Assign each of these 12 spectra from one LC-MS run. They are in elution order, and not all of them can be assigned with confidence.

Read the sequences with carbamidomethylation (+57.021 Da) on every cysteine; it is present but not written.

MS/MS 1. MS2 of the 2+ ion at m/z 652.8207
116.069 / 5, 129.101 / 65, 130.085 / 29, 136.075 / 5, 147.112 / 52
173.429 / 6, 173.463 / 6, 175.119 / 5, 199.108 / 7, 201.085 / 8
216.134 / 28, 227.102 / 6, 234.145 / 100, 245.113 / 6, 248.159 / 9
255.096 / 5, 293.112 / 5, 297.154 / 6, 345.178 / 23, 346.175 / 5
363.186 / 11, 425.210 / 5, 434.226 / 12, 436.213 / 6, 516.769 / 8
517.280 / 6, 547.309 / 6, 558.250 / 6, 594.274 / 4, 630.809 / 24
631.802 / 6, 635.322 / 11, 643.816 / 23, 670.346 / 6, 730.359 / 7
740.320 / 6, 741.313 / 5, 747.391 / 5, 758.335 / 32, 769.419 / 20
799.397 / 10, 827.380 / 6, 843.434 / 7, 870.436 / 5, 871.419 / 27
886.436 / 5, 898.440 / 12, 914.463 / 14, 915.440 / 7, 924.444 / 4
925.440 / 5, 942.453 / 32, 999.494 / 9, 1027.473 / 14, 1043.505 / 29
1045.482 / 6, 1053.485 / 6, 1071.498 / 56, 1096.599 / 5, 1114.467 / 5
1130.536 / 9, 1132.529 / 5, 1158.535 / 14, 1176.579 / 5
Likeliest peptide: (+42.01)-TEERAELAESK
Probability correct: 90%
Mods: acetylation on the N-terminus; Mass error: +1.0 ppm; Backbone bonds with an ion: 7 of 10; Organism: Mus musculus
Annotated peaks: 147.112 -> y1 +K; 234.145 -> y2 +S; 363.186 -> y3 +E; 434.226 -> y4 +A; 547.309 -> y5 +L; 747.391 -> y7 +AE; 516.769 -> y9^2 +ER; 558.250 -> b4; 758.335 -> b6 +AE; 871.419 -> b7 +L; 436.213 -> b7^2; 942.453 -> b8 +A; 1071.498 -> b9 +E; 1158.535 -> b10 +S; 129.101 -> y1-H2O; 130.085 -> y1-NH3; 216.134 -> y2-H2O; 345.178 -> y3-H2O; 730.359 -> y7-NH3; 255.096 -> b2-H2O; 740.320 -> b6-H2O; 741.313 -> b6-NH3; 924.444 -> b8-H2O; 925.440 -> b8-NH3; 1053.485 -> b9-H2O; 116.069 -> a1; 245.113 -> a2; 914.463 -> a8; 1043.505 -> a9; 1130.536 -> a10; 643.816 -> p-H2O^2; 201.085 -> int AE

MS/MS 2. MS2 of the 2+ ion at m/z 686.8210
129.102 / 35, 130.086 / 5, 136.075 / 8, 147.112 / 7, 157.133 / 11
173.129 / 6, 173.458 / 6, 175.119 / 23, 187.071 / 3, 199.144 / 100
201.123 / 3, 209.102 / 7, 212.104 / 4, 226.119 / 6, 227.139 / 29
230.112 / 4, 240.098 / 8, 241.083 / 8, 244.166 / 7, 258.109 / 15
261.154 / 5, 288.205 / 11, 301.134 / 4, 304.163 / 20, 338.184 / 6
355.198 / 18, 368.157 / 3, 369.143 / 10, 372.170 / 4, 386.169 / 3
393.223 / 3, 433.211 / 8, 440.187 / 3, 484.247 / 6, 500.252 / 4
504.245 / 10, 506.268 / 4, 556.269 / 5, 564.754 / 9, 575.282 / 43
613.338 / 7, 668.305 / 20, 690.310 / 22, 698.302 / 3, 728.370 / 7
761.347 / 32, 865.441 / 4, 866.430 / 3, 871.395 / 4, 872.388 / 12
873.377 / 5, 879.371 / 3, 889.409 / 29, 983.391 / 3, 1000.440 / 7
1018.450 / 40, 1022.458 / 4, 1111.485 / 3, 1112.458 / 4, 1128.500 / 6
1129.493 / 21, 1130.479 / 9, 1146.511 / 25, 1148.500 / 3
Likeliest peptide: (+26.02)-SLQEQADAAEER
Probability correct: 85%
Mods: an acetaldehyde adduct on the N-terminus; Mass error: +0.6 ppm; Backbone bonds with an ion: 10 of 11; Organism: Mus musculus
Annotated peaks: 175.119 -> y1 +R; 304.163 -> y2 +E; 433.211 -> y3 +E; 504.245 -> y4 +A; 575.282 -> y5 +A; 690.310 -> y6 +D; 761.347 -> y7 +A; 889.409 -> y8 +Q; 1018.450 -> y9 +E; 1146.511 -> y10 +Q; 227.139 -> b2 +(+26.02)-SL; 355.198 -> b3 +Q; 484.247 -> b4 +E; 372.170 -> y7-H2O^2; 871.395 -> y8-H2O; 872.388 -> y8-NH3; 1000.440 -> y9-H2O; 1128.500 -> y10-H2O; 1129.493 -> y10-NH3; 564.754 -> y10-H2O^2; 199.144 -> a2; 187.071 -> int AD; 240.098 -> int QE-H2O; 258.109 -> int QE; 368.157 -> int QEQ-H2O; 386.169 -> int QEQ

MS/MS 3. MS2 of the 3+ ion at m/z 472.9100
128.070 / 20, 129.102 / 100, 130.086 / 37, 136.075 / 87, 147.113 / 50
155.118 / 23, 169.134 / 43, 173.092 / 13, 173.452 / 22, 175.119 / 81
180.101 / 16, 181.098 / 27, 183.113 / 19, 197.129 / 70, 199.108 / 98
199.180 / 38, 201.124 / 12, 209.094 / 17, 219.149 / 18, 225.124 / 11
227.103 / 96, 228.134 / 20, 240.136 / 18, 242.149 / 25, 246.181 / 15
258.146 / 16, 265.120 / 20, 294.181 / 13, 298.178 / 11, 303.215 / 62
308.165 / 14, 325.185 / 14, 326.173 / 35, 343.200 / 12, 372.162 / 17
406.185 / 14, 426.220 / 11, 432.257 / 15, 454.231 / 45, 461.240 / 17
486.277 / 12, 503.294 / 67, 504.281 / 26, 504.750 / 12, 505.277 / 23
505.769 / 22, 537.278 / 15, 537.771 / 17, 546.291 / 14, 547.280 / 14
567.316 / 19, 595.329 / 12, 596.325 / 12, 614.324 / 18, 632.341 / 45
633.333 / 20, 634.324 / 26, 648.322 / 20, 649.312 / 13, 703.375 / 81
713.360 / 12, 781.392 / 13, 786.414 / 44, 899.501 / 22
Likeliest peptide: (+26.02)-EAVQLM(+15.99)AEAEKR
Probability correct: 85%
Mods: an acetaldehyde adduct on the N-terminus and oxidation on M6; Mass error: +0.2 ppm; Backbone bonds with an ion: 10 of 11; Organism: Mus musculus
Annotated peaks: 175.119 -> y1 +R; 303.215 -> y2 +K; 432.257 -> y3 +E; 503.294 -> y4 +A; 632.341 -> y5 +E; 703.375 -> y6 +A; 227.103 -> b2 +(+26.02)-EA; 326.173 -> b3 +V; 454.231 -> b4 +Q; 567.316 -> b5 +L; 614.324 -> y5-H2O; 786.414 -> y7-CH4SO; 899.501 -> y8-CH4SO; 537.278 -> y9-H2O^2; 537.771 -> y9-NH3^2; 209.094 -> b2-H2O; 308.165 -> b3-H2O; 128.070 -> a1; 199.108 -> a2; 298.178 -> a3; 228.134 -> int VQ; 240.136 -> int EK-H2O; 242.149 -> int QL; 258.146 -> int EK

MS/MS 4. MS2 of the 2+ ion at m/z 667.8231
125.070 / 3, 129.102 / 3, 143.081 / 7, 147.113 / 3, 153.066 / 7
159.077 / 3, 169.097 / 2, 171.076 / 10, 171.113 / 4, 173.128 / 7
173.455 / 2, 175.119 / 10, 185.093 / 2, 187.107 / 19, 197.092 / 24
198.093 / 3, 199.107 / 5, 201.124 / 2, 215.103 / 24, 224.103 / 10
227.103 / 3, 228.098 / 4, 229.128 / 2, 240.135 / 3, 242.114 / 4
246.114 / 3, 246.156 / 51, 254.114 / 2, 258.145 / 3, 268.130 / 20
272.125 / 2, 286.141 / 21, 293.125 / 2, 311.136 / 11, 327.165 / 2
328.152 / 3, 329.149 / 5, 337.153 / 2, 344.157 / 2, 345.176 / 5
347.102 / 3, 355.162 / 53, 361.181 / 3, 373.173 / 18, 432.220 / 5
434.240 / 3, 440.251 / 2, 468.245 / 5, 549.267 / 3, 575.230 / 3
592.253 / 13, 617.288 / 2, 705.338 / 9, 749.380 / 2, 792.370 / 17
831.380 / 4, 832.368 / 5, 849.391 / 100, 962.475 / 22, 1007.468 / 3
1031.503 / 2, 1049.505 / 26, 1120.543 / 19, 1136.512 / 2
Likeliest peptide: (+26.02)-TSASIGSLCADAR
Probability correct: 85%
Mods: an acetaldehyde adduct on the N-terminus; Mass error: +1.5 ppm; Backbone bonds with an ion: 11 of 12; Organism: Mus musculus
Annotated peaks: 175.119 -> y1 +R; 246.156 -> y2 +A; 361.181 -> y3 +D; 432.220 -> y4 +A; 592.253 -> y5 +C; 705.338 -> y6 +L; 792.370 -> y7 +S; 849.391 -> y8 +G; 962.475 -> y9 +I; 1049.505 -> y10 +S; 1120.543 -> y11 +A; 215.103 -> b2 +(+26.02)-TS; 286.141 -> b3 +A; 373.173 -> b4 +S; 229.128 -> y2-NH3; 344.157 -> y3-NH3; 575.230 -> y5-NH3; 831.380 -> y8-H2O; 832.368 -> y8-NH3; 1031.503 -> y10-H2O; 197.092 -> b2-H2O; 268.130 -> b3-H2O; 355.162 -> b4-H2O; 468.245 -> b5-H2O; 187.107 -> a2; 258.145 -> a3; 345.176 -> a4; 159.077 -> int SA; 171.113 -> int IG; 173.128 -> int SI-CO; 201.124 -> int SI; 347.102 -> int CAD; 198.093 -> b2-H2O M+1

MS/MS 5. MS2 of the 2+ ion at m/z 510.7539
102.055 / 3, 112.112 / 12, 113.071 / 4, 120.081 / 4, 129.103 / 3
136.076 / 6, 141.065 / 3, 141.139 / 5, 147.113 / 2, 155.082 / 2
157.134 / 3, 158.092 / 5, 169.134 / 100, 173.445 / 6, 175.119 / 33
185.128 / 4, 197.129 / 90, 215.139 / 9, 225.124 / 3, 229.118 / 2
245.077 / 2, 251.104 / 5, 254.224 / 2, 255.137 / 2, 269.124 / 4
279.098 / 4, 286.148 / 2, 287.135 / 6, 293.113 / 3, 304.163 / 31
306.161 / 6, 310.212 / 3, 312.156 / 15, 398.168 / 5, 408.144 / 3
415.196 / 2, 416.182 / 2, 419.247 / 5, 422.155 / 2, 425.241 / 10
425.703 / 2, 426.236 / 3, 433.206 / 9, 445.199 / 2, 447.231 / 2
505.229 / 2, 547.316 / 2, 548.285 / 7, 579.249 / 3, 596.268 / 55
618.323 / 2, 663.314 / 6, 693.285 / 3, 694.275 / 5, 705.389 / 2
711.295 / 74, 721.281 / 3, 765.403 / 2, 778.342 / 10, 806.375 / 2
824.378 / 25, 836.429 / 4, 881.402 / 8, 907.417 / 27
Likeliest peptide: (+26.02)-LGLDYEER
Probability correct: 85%
Mods: an acetaldehyde adduct on the N-terminus; Mass error: +0.9 ppm; Backbone bonds with an ion: 7 of 7; Organism: Mus musculus
Annotated peaks: 175.119 -> y1 +R; 304.163 -> y2 +E; 433.206 -> y3 +E; 596.268 -> y4 +Y; 711.295 -> y5 +D; 824.378 -> y6 +L; 881.402 -> y7 +G; 197.129 -> b2 +(+26.02)-LG; 310.212 -> b3 +L; 425.241 -> b4 +D; 158.092 -> y1-NH3; 286.148 -> y2-H2O; 287.135 -> y2-NH3; 415.196 -> y3-H2O; 416.182 -> y3-NH3; 693.285 -> y5-H2O; 694.275 -> y5-NH3; 806.375 -> y6-H2O; 112.112 -> a1; 169.134 -> a2; 229.118 -> int LD; 251.104 -> int DY-CO; 279.098 -> int DY; 293.113 -> int YE; 408.144 -> int DYE; 422.155 -> int YEE; 102.055 -> immonium E; 136.076 -> immonium Y

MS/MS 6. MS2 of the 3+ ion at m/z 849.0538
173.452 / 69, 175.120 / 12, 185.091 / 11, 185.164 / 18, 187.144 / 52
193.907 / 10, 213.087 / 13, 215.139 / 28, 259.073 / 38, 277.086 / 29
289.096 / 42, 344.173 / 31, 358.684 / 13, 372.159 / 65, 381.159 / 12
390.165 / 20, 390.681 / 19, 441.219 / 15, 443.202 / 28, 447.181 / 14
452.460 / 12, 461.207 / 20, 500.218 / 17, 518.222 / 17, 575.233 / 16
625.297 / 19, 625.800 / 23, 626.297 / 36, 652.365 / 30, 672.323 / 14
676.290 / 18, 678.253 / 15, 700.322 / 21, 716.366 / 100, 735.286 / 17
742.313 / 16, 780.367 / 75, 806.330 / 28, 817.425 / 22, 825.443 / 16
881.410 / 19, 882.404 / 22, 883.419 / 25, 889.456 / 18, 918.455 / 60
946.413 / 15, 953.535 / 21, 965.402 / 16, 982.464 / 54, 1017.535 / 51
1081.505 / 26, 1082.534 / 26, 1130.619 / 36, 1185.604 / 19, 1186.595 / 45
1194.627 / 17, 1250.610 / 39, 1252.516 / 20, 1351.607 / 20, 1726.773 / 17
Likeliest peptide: EM(+15.99)LAGCGAGTCQVIVTTPM(+31.99)EMLK
Probability correct: 45%
Other contenders: EM(+15.99)LAGCGAGTCQVIVTTPMEM(+31.99)LK (40%)
Organism: Mus musculus
Annotated peaks under the best match: 780.367 -> y6; 390.681 -> y6^2; 881.410 -> y7 +T; 982.464 -> y8 +T; 1081.505 -> y9 +V; 1194.627 -> y10 +I; 277.086 -> b2 +EM(+15.99); 390.165 -> b3 +L; 461.207 -> b4 +A; 518.222 -> b5 +G; 678.253 -> b6 +C; 735.286 -> b7 +G; 806.330 -> b8 +A; 213.087 -> b2-CH4SO; 259.073 -> b2-H2O; 372.159 -> b3-H2O; 443.202 -> b4-H2O; 500.218 -> b5-H2O; 289.096 -> int AGC

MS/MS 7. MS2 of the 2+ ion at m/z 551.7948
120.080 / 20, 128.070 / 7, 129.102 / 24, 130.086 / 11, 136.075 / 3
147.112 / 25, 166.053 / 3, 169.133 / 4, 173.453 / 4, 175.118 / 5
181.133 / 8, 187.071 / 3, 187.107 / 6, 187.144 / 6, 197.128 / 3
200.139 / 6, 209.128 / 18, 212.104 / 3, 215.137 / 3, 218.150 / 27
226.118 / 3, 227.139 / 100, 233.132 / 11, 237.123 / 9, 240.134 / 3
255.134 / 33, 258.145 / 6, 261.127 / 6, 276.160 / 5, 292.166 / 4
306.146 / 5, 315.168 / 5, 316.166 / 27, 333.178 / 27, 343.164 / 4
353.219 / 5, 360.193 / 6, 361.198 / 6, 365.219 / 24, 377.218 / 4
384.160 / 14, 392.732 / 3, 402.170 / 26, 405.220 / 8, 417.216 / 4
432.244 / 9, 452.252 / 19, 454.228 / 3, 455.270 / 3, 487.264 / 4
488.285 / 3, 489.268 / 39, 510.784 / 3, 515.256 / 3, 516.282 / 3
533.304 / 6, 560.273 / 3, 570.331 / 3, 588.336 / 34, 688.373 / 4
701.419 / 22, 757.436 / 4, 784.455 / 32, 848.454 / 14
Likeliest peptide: (+26.02)-EVM(+15.99)IVGVGEK
Probability correct: 80%
Annotated peaks: 147.112 -> y1 +K; 276.160 -> y2 +E; 333.178 -> y3 +G; 432.244 -> y4 +V; 489.268 -> y5 +G; 588.336 -> y6 +V; 701.419 -> y7 +I; 848.454 -> y8 +M(+15.99); 255.134 -> b2 +(+26.02)-EV; 402.170 -> b3 +M(+15.99); 515.256 -> b4 +I; 129.102 -> y1-H2O; 130.086 -> y1-NH3; 258.145 -> y2-H2O; 315.168 -> y3-H2O; 570.331 -> y6-H2O; 784.455 -> y8-CH4SO; 237.123 -> b2-H2O; 384.160 -> b3-H2O; 128.070 -> a1; 227.139 -> a2; 187.071 -> int GE; 233.132 -> int M(+15.99)I-CO; 261.127 -> int M(+15.99)I; 343.164 -> int GVGE; 360.193 -> int VM(+15.99)I; 417.216 -> int M(+15.99)IVG

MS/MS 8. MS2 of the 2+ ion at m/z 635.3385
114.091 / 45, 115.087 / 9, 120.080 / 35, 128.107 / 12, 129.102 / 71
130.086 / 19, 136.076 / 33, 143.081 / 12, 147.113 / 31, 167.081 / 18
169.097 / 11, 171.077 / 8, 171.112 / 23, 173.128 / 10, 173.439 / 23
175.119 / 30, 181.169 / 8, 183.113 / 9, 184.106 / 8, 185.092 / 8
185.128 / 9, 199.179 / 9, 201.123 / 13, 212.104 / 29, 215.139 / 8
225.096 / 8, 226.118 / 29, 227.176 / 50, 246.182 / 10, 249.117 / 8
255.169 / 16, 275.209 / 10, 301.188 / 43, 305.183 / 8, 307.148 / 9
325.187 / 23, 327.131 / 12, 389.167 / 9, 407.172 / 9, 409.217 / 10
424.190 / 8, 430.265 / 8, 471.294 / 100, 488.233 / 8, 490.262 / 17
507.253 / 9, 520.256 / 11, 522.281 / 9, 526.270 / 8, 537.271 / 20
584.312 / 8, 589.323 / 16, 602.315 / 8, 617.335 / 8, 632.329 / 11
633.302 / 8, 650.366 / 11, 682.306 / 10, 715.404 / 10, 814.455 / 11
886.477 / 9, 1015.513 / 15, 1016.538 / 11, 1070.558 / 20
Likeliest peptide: (+42.01)-VLEDNSVPQVK
Probability correct: 90%
Mods: acetylation on the N-terminus; Mass error: +1.0 ppm; Backbone bonds with an ion: 5 of 10; Organism: Mus musculus
Annotated peaks: 147.113 -> y1 +K; 246.182 -> y2 +V; 471.294 -> y4 +PQ; 886.477 -> y8; 1015.513 -> y9 +E; 255.169 -> b2 +(+42.01)-VL; 129.102 -> y1-H2O; 130.086 -> y1-NH3; 682.306 -> b6-H2O; 114.091 -> a1; 227.176 -> a2; 325.187 -> int VPQ

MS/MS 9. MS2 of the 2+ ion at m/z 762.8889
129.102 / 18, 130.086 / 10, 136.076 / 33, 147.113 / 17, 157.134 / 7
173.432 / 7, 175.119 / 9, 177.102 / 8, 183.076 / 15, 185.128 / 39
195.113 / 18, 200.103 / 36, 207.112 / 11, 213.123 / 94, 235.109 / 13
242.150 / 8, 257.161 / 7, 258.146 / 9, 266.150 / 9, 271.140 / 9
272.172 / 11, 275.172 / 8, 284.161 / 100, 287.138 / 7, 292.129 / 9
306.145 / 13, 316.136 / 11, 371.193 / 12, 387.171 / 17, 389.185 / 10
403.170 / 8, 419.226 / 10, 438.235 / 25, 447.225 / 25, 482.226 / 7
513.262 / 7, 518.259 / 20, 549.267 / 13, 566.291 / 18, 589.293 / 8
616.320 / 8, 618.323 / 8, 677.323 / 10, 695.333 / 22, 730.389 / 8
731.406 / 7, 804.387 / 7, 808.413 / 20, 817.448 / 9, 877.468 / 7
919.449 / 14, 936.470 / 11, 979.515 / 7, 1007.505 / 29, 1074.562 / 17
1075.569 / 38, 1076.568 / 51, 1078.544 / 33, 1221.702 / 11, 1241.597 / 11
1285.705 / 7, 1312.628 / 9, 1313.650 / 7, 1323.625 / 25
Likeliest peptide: (+42.01)-VAAYAAQLEQYQK
Probability correct: 85%
Mods: acetylation on the N-terminus; Mass error: +0.8 ppm; Backbone bonds with an ion: 11 of 12; Organism: Mus musculus
Annotated peaks: 147.113 -> y1 +K; 275.172 -> y2 +Q; 438.235 -> y3 +Y; 566.291 -> y4 +Q; 695.333 -> y5 +E; 808.413 -> y6 +L; 936.470 -> y7 +Q; 1007.505 -> y8 +A; 1078.544 -> y9 +A; 1241.597 -> y10 +Y; 1312.628 -> y11 +A; 213.123 -> b2 +(+42.01)-VA; 284.161 -> b3 +A; 447.225 -> b4 +Y; 518.259 -> b5 +A; 589.293 -> b6 +A; 129.102 -> y1-H2O; 130.086 -> y1-NH3; 257.161 -> y2-H2O; 258.146 -> y2-NH3; 549.267 -> y4-NH3; 677.323 -> y5-H2O; 919.449 -> y7-NH3; 195.113 -> b2-H2O; 266.150 -> b3-H2O; 185.128 -> a2; 419.226 -> a4; 200.103 -> int AQ; 242.150 -> int QL; 271.140 -> int AAQ; 292.129 -> int QY; 306.145 -> int AAY; 371.193 -> int QLE; 136.076 -> immonium Y

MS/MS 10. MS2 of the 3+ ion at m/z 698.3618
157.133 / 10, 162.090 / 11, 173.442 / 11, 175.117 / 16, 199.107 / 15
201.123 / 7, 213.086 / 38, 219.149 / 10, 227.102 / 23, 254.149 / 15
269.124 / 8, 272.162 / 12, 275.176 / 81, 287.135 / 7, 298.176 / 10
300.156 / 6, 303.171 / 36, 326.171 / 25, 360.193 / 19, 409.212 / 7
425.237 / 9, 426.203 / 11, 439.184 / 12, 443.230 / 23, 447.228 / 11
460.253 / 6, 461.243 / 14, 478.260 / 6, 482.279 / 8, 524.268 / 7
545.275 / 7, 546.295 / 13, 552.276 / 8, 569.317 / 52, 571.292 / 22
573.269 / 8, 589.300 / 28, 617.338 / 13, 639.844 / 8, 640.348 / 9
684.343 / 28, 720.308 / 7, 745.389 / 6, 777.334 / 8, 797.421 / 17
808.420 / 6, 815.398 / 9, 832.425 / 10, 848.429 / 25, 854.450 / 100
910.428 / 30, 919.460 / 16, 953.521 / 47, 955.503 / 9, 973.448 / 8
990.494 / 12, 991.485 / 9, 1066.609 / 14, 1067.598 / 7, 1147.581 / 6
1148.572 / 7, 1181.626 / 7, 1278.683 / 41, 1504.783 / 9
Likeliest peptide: (+26.02)-YLGTQPEPDIVGLDSGHIR
Probability correct: 90%
Mods: an acetaldehyde adduct on the N-terminus; Mass error: +2.2 ppm; Backbone bonds with an ion: 14 of 18; Organism: Mus musculus
Annotated peaks: 175.117 -> y1 +R; 482.279 -> y4 +GHI; 569.317 -> y5 +S; 684.343 -> y6 +D; 797.421 -> y7 +L; 854.450 -> y8 +G; 953.521 -> y9 +V; 1066.609 -> y10 +I; 1181.626 -> y11 +D; 1278.683 -> y12 +P; 639.844 -> y12^2; 1504.783 -> y14 +PE; 303.171 -> b2 +(+26.02)-YL; 360.193 -> b3 +G; 461.243 -> b4 +T; 589.300 -> b5 +Q; 815.398 -> b7 +PE; 808.420 -> y15-NH3^2; 443.230 -> b4-H2O; 571.292 -> b5-H2O; 162.090 -> a1; 275.176 -> a2; 199.107 -> int PE-CO; 213.086 -> int PD; 227.102 -> int PE; 254.149 -> int LGT-H2O; 269.124 -> int GTQ-H2O; 272.162 -> int LGT; 287.135 -> int GTQ; 326.171 -> int PDI; 425.237 -> int PDIV; 439.184 -> int PEPD; 640.348 -> y12^2 M+1

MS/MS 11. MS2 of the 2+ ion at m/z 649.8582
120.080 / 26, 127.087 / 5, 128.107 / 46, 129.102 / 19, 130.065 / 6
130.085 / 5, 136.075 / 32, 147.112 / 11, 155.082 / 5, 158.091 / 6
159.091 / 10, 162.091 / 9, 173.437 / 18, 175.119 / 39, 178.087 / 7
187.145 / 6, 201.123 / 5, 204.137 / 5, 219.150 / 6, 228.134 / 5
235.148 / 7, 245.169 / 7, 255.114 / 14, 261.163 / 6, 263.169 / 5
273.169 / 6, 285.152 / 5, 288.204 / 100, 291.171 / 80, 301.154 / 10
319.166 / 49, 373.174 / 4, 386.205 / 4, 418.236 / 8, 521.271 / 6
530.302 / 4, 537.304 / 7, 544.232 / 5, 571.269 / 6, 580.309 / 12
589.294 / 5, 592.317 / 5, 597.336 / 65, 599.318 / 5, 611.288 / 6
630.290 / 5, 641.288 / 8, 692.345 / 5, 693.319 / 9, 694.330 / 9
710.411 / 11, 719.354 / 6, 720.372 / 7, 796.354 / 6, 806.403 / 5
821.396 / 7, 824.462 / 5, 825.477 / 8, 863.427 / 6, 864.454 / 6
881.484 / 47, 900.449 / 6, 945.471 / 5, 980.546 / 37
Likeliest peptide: (+42.01)-IYVGNLPPDIR
Probability correct: 80%
Annotated peaks: 175.119 -> y1 +R; 288.204 -> y2 +I; 597.336 -> y5 +PPD; 710.411 -> y6 +L; 824.462 -> y7 +N; 881.484 -> y8 +G; 980.546 -> y9 +V; 319.166 -> b2 +(+42.01)-IY; 418.236 -> b3 +V; 589.294 -> b5 +GN; 158.091 -> y1-NH3; 386.205 -> y3-NH3; 580.309 -> y5-NH3; 864.454 -> y8-NH3; 301.154 -> b2-H2O; 128.107 -> a1; 291.171 -> a2; 228.134 -> int NL; 136.075 -> immonium Y

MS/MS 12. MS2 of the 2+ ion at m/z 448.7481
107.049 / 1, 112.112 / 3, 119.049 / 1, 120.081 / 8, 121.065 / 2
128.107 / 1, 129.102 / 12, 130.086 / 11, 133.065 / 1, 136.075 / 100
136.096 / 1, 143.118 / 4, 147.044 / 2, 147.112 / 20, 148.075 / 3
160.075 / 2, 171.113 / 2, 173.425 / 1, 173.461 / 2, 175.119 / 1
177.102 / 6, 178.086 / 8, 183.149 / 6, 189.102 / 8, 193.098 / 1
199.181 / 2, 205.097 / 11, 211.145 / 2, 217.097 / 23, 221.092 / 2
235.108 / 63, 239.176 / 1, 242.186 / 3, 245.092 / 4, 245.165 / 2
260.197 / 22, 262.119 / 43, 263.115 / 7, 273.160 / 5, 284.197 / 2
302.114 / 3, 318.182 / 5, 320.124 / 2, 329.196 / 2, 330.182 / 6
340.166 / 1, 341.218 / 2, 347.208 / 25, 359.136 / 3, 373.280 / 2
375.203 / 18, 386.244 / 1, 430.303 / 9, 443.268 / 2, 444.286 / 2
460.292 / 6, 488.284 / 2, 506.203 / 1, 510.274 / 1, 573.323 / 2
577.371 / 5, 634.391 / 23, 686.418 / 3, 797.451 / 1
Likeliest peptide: (+42.01)-GYGFGLIK
Probability correct: 90%
Mods: acetylation on the N-terminus; Mass error: +1.4 ppm; Backbone bonds with an ion: 7 of 7; Organism: Mus musculus
Annotated peaks: 147.112 -> y1 +K; 260.197 -> y2 +I; 373.280 -> y3 +L; 430.303 -> y4 +G; 577.371 -> y5 +F; 634.391 -> y6 +G; 797.451 -> y7 +Y; 320.124 -> b3 +(+42.01)-GYG; 129.102 -> y1-H2O; 130.086 -> y1-NH3; 242.186 -> y2-H2O; 245.092 -> b2-H2O; 302.114 -> b3-H2O; 506.203 -> b5-H2O; 235.108 -> a2; 143.118 -> int GL-CO; 171.113 -> int GL; 177.102 -> int GF-CO; 193.098 -> int YG-CO; 205.097 -> int GF; 221.092 -> int YG; 262.119 -> int GFG; 284.197 -> int GLI; 318.182 -> int FGL; 375.203 -> int GFGL; 120.081 -> immonium F; 136.075 -> immonium Y

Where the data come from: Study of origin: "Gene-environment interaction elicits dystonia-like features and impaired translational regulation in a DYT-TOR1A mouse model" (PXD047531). This one is from Mus musculus. The study tests whether a peripheral nerve crush injury triggers dystonia-like movement in mice carrying the DYT-TOR1A knock-in mutation, compared with wild-type mice. Cortex, striatum and cerebellum from injured and naive animals were profiled by proteomics as part of a multi-omic analysis. Experimental condition: material: cerebral cortex; treatment: naive (no nerve injury); fraction: 5. The enzyme used for digestion was trypsin. Acquisition details: instrument Orbitrap Fusion, fragmentation HCD.